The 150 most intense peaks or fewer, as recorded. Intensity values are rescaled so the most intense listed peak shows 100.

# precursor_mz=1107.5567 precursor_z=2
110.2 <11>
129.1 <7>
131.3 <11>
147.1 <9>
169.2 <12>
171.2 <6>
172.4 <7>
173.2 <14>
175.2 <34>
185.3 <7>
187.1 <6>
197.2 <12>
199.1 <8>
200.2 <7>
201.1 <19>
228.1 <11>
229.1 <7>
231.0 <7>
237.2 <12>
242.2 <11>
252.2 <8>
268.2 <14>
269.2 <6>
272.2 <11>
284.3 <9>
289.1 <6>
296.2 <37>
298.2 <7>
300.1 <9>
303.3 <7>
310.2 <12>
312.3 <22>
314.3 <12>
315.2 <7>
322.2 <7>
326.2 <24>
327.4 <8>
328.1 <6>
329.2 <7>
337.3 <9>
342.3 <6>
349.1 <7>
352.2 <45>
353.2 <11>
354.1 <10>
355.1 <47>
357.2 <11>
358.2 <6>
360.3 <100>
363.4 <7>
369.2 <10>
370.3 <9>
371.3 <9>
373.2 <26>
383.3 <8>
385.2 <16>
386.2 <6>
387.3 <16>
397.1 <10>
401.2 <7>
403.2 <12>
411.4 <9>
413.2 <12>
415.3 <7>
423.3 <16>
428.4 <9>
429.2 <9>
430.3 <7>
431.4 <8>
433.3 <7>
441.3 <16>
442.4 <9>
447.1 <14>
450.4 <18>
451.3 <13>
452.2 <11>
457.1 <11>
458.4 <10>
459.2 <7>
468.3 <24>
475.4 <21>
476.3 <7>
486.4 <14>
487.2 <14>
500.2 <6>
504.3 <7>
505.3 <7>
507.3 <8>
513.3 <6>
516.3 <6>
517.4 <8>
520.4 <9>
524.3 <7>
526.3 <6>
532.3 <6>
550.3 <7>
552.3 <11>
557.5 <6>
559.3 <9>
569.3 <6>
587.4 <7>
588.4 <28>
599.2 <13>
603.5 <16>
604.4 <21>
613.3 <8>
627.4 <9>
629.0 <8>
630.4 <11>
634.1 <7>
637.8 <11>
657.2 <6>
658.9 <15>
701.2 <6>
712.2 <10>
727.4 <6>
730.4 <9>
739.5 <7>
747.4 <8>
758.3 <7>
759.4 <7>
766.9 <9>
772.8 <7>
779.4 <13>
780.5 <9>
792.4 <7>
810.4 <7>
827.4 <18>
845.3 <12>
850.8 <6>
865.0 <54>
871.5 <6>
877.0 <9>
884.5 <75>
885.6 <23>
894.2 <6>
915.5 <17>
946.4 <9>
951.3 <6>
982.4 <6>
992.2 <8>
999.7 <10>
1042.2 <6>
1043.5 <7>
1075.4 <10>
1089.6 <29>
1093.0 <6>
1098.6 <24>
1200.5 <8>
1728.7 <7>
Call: LSLATPVDEAW[+31.9898]DGPAALDGKR
Confidence: high
Mods: dioxidation on W11; Formula: C96H152N26O34; Theoretical neutral mass: 2213.0964 Da; Matched intensity: 32%; Bond coverage: 13 of 20
Assigned peaks: 360.3 y3, 884.5 y9, 865.0 y16(2+), 296.2 b3-18, 175.2 y1, 588.4 y5, 1098.6 precursor-18(2+), 468.3 b5-18, 885.6 y9 13C, 475.4 y4, 201.1 b2, 827.4 y8, 915.5 y17(2+), 385.2 b4, 173.2 a2, 486.4 b5, 779.4 b8-18, 314.3 b3, 357.2 a4, 766.9 y14(2+), 730.4 y7, 303.3 y2, 476.3 y4 13C, 810.4 y8-17, 342.3 y3-18

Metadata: Sample organism: Salmonella phage SPN3US. Sample details: material: cells; medium: M9CA medium with glucose. Protein cleavage by trypsin. The mass spectrometer was Orbitrap Fusion Lumos. The fragment scans are low resolution (about ±0.5 m/z).